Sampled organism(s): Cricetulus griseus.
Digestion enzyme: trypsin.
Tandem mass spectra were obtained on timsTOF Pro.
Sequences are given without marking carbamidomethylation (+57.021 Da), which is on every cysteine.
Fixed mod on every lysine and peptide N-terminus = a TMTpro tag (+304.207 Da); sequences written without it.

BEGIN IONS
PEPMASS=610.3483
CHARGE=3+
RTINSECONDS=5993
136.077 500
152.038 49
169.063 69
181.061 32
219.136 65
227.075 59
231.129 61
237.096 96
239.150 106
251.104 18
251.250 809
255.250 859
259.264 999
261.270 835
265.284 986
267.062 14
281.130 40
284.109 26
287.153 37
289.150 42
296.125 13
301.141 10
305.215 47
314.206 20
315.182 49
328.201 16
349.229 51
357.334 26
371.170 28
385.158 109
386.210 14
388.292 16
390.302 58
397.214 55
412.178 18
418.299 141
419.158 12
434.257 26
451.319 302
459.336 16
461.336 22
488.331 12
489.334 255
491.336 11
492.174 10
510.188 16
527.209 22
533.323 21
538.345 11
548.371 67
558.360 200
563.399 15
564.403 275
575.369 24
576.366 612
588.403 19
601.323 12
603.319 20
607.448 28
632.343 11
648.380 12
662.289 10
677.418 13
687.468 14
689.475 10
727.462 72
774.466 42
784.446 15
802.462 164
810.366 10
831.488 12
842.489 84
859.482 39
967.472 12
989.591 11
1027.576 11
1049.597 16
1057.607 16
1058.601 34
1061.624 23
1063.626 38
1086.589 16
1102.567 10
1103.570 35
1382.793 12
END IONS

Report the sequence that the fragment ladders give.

The 3+ precursor at m/z 610.3483 corresponds to a neutral mass of 1828.023 Da.

y-ion ladder, read starting at the C-terminus, from H2O plus a proton (19.018):
y1 451.319: +432.301 = K(+304.21)
y2 564.403: +113.084 = L/I
y3 727.462: +163.059 = Y
y4 842.489: +115.027 = D
y6 1027.576: +185.087 = possibly A + N, or G + Q
From the last y ion to the intact peptide (MH+): 801.45 = a gap (residues unknown)

b series | from N-terminus | start H+ (1.007):
b1 418.299: +417.292 = L/I with the terminal +304.21
b2 489.334: +71.035 = A
b3 576.366: +87.032 = S
b5 802.462: +226.096 = possibly E + P
b6 859.482: +57.020 = G
b8 1102.567: +243.085 = possibly D + Q, or E + N, or G + W
Remaining mass between the last b ion and MH+ - H2O: 708.45 = a gap (residues unknown)

Across the two ladders, b 859.482 to the complement of y 842.489: 128.07 = Q

The steps fix LAS[226.096 Da]GQDYLK, where a mass stands for residues that they leave open. I and L are not distinguished.

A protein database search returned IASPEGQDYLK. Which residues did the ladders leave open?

Gap 226.096 -> PE (226.095)
Total: 1828.023 Da calculated, 1828.023 Da from the precursor.

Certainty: 0.99
Assignments:
136.077	immonium Y
305.215	tag ion
390.302	a1
418.299	b1
451.319	y1
461.336	a2
489.334	b2
527.209	internal-PEGQD
548.371	a3
558.360	b3-H2O
564.403	y2
576.366	b3
727.462	y3
774.466	a5
784.446	b5-H2O
802.462	b5
831.488	a6
842.489	y4
859.482	b6
1027.576	y6
1102.567	b8